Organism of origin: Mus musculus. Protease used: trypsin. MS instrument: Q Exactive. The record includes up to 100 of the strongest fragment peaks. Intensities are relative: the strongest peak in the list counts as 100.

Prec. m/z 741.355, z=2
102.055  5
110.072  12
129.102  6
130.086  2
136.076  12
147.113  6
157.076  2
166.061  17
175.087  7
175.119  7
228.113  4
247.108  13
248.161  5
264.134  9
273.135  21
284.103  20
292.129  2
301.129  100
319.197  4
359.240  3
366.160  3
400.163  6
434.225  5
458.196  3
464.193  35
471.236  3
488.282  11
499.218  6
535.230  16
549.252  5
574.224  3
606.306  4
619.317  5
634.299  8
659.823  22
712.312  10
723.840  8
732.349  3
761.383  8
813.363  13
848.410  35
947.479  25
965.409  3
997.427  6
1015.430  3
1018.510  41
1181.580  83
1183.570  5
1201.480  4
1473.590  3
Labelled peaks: y1 175.12; y3 359.24; y4 488.28; y7 761.38; y8 848.41; y9 947.48; y10 1018.51; y11 1181.58; y12^2+ 659.82; b2 301.13; b3 464.19; b4 535.23; b5 634.30; a2 273.14; a5 606.31; parent-H2O^2+ 732.35; internal HYAV 471.24; E immonium 102.06; H immonium 110.07; Y immonium 136.08
Candidate peptides:
#1 YHYAVSTGDEALR (confidence 0.99)
PTMs: none; Monoisotopic mass: 1480.6947 Da; Bond coverage: 9 of 12; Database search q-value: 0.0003; Protein match: BTB/POZ domain-containing protein 17 (Btbd17, Q9DB72); Location: 173-185; Protein's organism: Mus musculus; Observed mass: 1480.695 Da; Order not fixed by the main ion series: T7-D9, A11-L12